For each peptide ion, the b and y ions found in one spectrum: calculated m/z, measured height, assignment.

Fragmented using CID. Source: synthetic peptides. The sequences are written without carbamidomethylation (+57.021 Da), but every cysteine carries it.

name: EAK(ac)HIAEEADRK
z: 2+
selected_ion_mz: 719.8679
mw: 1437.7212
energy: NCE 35
mz: [818.400, 655.347, 646.815, 1068.543, 621.336, 931.484, 303.214, 1136.522, 619.828, 618.321, 508.251, 534.775, 371.193, 489.278, 692.373, 747.363, 821.415, 950.458, 418.241, 1021.495, 1292.623, 1238.649]
intensity: [1000, 750, 530, 510, 500, 500, 440, 370, 350, 330, 250, 240, 230, 230, 230, 230, 160, 160, 60, 50, 20, 10]
annotation: ["y7", "y11++", "b11++", "y9", "b5", "y8", "y2", "b10", "y10++", "y5", "b4", "y9++", "b3", "y4", "b6", "y6", "b7", "b8", "y3", "b9", "b11", "y10"]

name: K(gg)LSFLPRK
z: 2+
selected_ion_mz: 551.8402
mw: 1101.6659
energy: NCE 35
mz: [747.451, 400.267, 356.229, 660.419, 703.414, 513.351, 443.261, 478.787, 590.330, 860.535, 430.771, 956.568, 303.214, 374.229, 800.466]
intensity: [1000, 450, 290, 280, 260, 220, 160, 90, 80, 80, 40, 40, 20, 20, 20]
annotation: ["y6", "y3", "b2", "y5", "b5", "y4", "b3", "b7++", "b4", "y7", "y7++", "b7", "y2", "y6++", "b6"]

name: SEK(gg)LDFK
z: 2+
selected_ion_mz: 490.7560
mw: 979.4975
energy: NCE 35
mz: [294.181, 687.331, 459.220, 764.430, 522.292, 409.208, 834.399, 572.304, 382.719, 217.082, 147.113, 417.703, 447.240, 261.650, 344.169, 286.656]
intensity: [1000, 870, 380, 350, 280, 200, 200, 150, 140, 90, 60, 50, 50, 20, 20, 10]
annotation: ["y2", "b5", "b3", "y5", "y4", "y3", "b6", "b4", "y5++", "b2", "y1", "b6++", "y6++", "y4++", "b5++", "b4++"]

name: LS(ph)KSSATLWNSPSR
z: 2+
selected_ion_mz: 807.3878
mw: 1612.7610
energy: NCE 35
mz: [746.358, 667.347, 1205.591, 960.490, 560.279, 859.442, 446.236, 1118.559, 1031.527, 359.204, 868.418, 1168.540, 496.217, 1054.497, 603.299, 628.290, 654.286, 409.185, 1255.572, 262.151, 434.712, 480.749, 583.249, 430.225, 516.267, 527.752, 584.774, 720.332, 378.170, 755.333]
intensity: [1000, 870, 700, 540, 480, 340, 330, 280, 210, 180, 90, 70, 60, 60, 50, 50, 50, 40, 40, 30, 30, 30, 30, 20, 20, 20, 20, 20, 10, 10]
annotation: ["y6", "y12++", "y11", "y8", "y5", "y7", "y4", "y10", "y9", "y3", "b8", "b10", "b4", "b9", "y11++", "b11++", "b6", "b3", "b11", "y2", "b8++", "y8++", "b5", "y7++", "y9++", "b9++", "b10++", "b13++", "b7++", "b7"]

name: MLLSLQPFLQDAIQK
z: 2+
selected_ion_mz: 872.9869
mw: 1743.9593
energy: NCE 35
mz: [1059.583, 686.391, 1187.642, 750.925, 558.332, 574.320, 1171.654, 702.378, 445.248, 1300.726, 1387.758, 815.462, 1043.596, 358.216, 459.293, 530.295, 694.383, 807.467, 962.531, 388.255, 783.443, 930.512, 1286.681, 1598.861, 275.171, 481.769, 594.325, 650.867, 1357.718, 1470.802]
intensity: [1000, 270, 200, 110, 90, 70, 70, 60, 50, 50, 50, 40, 40, 30, 30, 30, 30, 30, 30, 20, 20, 20, 20, 20, 10, 10, 10, 10, 10, 10]
annotation: ["y9", "b6", "y10", "y13++", "b5", "y5", "b10", "y6", "b4", "y11", "y12", "y7", "b9", "b3", "y4", "y9++", "y12++", "y14++", "y8", "y3", "b7", "b8", "b11", "b14", "y2", "y8++", "y10++", "y11++", "b12", "b13"]

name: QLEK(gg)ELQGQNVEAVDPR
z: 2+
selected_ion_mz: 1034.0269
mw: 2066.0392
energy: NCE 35
mz: [1795.882, 1084.538, 686.347, 1680.855, 899.458, 557.304, 1212.597, 1325.681, 387.199, 1454.723, 983.516, 1510.750, 785.415, 1381.707, 848.934, 613.330, 913.456, 486.267, 855.457, 1168.596, 742.373, 1581.787, 969.998, 1282.639, 1696.861, 371.193, 755.878, 1825.904]
intensity: [1000, 630, 310, 300, 250, 240, 240, 200, 180, 140, 130, 130, 110, 110, 100, 70, 70, 60, 60, 60, 40, 40, 30, 30, 20, 10, 10, 10]
annotation: ["b15", "y10", "y6", "b14", "y8", "y5", "y11", "y12", "y3", "y13", "b7", "b12", "y7", "b11", "y14++", "b4", "y15++", "y4", "b6", "b9", "b5", "b13", "y16++", "b10", "y14", "b3", "b12++", "y15"]

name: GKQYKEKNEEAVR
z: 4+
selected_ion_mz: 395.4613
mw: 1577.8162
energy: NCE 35
mz: [345.224, 274.187, 412.207, 474.267, 487.749, 175.119, 369.193, 465.241, 507.939, 186.124, 367.695, 422.554, 423.227, 435.886, 477.246, 431.743, 488.764, 551.796, 553.285, 603.310, 314.182, 326.179, 617.807, 717.353, 359.180, 653.325, 605.341, 303.174, 468.909, 633.328, 173.116]
intensity: [1000, 739, 391, 362, 362, 232, 159, 145, 145, 130, 130, 130, 130, 116, 116, 101, 101, 101, 101, 101, 87, 72, 72, 72, 58, 58, 43, 29, 29, 29, 14]
annotation: ["y3", "y2", "b10+++", "y4", "y8++", "y1", "b9+++", "y11+++", "y12+++", "b2", "b6++", "y10+++", "y7++", "b11+++", "b4", "b7++", "b8++", "y9++", "b9++", "y5", "b3", "b8+++", "b10++", "y6", "y6++", "b11++", "b5", "b5++", "b12+++", "y10++", "y3++"]

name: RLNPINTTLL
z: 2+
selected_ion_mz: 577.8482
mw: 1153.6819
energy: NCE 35
mz: [512.301, 910.510, 455.759, 447.281, 245.186, 384.235, 594.372, 708.415, 771.461, 561.324, 1023.595, 809.463, 481.288]
intensity: [1000, 268, 195, 122, 98, 98, 98, 98, 98, 73, 73, 49, 24]
annotation: ["b9++", "b8", "b8++", "y4", "y2", "b3", "b5", "b6", "y7", "y5", "b9", "b7", "b4"]

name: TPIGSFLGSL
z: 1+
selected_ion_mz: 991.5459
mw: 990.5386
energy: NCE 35
mz: [716.398, 860.451, 680.361, 603.314, 773.419, 793.445, 890.498, 456.245, 536.308, 369.213, 623.340, 312.192, 389.239]
intensity: [1000, 650, 550, 483, 333, 317, 200, 150, 150, 67, 67, 50, 50]
annotation: ["b7", "b9", "y7", "b6", "b8", "y8", "y9", "b5", "y5", "b4", "y6", "b3", "y4"]

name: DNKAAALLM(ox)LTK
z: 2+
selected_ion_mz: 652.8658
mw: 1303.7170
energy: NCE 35
mz: [947.559, 595.352, 621.364, 876.522, 805.485, 429.209, 734.448, 358.172, 500.246, 508.280, 571.283, 684.367, 797.452, 1158.619, 361.245, 1057.571, 944.487, 579.813, 248.160, 474.283, 367.728, 538.331, 230.077, 342.687, 399.229, 472.747, 529.289]
intensity: [1000, 880, 860, 800, 560, 400, 380, 310, 230, 220, 210, 190, 150, 130, 80, 70, 60, 50, 40, 40, 20, 20, 10, 10, 10, 10, 10]
annotation: ["y9", "y11++", "y5", "y8", "y7", "b4", "y6", "b3", "b5", "y4", "b6", "b7", "b8", "b11", "y3", "b10", "b9", "b11++", "y2", "y9++", "y6++", "y10++", "b2", "b7++", "b8++", "b9++", "b10++"]

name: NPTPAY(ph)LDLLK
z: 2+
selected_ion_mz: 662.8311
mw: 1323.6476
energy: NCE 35
mz: [1012.511, 557.283, 506.759, 605.810, 212.103, 313.151, 1065.465, 1113.559, 373.281, 601.392, 952.381, 1178.549, 488.308, 915.459, 844.422, 260.197, 458.233, 481.241, 724.270]
intensity: [1000, 430, 260, 260, 140, 120, 90, 70, 60, 60, 50, 50, 40, 40, 30, 20, 20, 10, 10]
annotation: ["y8", "y9++", "y8++", "y10++", "b2", "b3", "b9", "y9", "y3", "y5", "b8", "b10", "y4", "y7", "y6", "y2", "y7++", "b5", "b6"]

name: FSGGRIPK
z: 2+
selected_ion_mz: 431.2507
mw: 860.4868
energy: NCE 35
mz: [627.394, 357.250, 714.426, 618.336, 314.200, 235.108, 358.198, 244.166, 715.389, 349.151, 570.372, 505.252, 147.113, 309.672, 513.351]
intensity: [1000, 460, 400, 370, 270, 260, 220, 190, 150, 90, 80, 70, 30, 20, 10]
annotation: ["y6", "y3", "y7", "b6", "y6++", "b2", "b7++", "y2", "b7", "b4", "y5", "b5", "y1", "b6++", "y4"]

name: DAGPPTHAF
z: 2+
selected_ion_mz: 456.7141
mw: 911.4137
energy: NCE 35
mz: [363.682, 335.171, 726.357, 669.336, 187.071, 572.283, 244.093, 438.198, 374.182, 747.342, 166.086, 341.146, 399.201, 237.123, 475.230, 676.305, 539.246]
intensity: [1000, 620, 420, 280, 180, 140, 120, 80, 60, 60, 40, 40, 40, 20, 20, 20, 10]
annotation: ["y7++", "y6++", "y7", "y6", "b2", "y5", "b3", "b5", "y3", "b8", "y1", "b4", "y8++", "y2", "y4", "b7", "b6"]